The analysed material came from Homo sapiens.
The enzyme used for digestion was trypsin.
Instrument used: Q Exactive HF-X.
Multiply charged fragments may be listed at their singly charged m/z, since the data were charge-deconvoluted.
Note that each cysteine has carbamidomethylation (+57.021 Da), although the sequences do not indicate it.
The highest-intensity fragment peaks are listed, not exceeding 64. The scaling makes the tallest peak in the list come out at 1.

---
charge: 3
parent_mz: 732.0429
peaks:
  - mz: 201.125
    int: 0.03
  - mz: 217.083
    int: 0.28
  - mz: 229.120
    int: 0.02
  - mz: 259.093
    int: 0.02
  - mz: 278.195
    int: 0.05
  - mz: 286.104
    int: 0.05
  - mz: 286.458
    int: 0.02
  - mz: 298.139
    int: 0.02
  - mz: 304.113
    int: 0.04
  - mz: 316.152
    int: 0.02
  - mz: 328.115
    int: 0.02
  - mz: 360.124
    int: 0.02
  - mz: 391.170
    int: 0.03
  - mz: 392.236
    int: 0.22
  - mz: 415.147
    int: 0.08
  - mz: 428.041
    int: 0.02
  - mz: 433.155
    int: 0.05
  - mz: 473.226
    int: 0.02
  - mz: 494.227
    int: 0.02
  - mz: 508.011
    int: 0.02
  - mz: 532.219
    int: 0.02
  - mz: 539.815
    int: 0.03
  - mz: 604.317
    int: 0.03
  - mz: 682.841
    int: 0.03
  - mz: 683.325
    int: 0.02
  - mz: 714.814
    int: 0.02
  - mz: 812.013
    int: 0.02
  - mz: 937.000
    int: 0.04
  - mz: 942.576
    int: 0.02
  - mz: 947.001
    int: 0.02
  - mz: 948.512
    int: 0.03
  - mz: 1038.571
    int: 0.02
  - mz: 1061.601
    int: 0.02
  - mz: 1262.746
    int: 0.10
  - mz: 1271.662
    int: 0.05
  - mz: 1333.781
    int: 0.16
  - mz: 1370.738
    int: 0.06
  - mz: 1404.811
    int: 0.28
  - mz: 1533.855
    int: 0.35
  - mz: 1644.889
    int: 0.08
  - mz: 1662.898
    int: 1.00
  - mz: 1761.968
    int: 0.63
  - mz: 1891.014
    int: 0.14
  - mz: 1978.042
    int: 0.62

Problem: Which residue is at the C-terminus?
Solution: Arginine, R.

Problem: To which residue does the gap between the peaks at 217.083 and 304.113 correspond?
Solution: The spacing comes out at 87.030. That corresponds to serine (S), residue mass 87.032.

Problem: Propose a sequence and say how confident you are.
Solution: SESEVEEAAAIIAQR(+6.02)PDNPR(+6.02) (99%)

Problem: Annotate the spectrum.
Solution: [(278.195, "y2"), (392.236, "y3"), (604.317, "y5"), (539.815, "y9^2+"), (1262.746, "y11"), (1333.781, "y12"), (1404.811, "y13"), (1533.855, "y14"), (1662.898, "y15"), (1761.968, "y16"), (1891.014, "y17"), (1978.042, "y18"), (217.083, "b2"), (304.113, "b3"), (433.155, "b4"), (532.219, "b5"), (948.512, "y8-NH3"), (1061.601, "y9-NH3"), (1644.889, "y15-H2O"), (937.000, "y17-H2O^2+"), (286.104, "b3-H2O"), (415.147, "b4-H2O"), (201.125, "int(EV-CO)"), (229.120, "int(EV)"), (259.093, "int(EE)"), (298.139, "int(SEV-H2O)"), (316.152, "int(SEV)")]

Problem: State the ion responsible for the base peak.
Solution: m/z 1662.898 = y15; the last 15 residues (EEAAAIIAQRPDNPR), charge 1+.

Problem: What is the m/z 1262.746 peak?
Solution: For m/z 1262.746, the assignment is y11: the last 11 residues (AIIAQRPDNPR), charge 1+.

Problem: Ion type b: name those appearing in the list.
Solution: b2, b3, b4 and b5.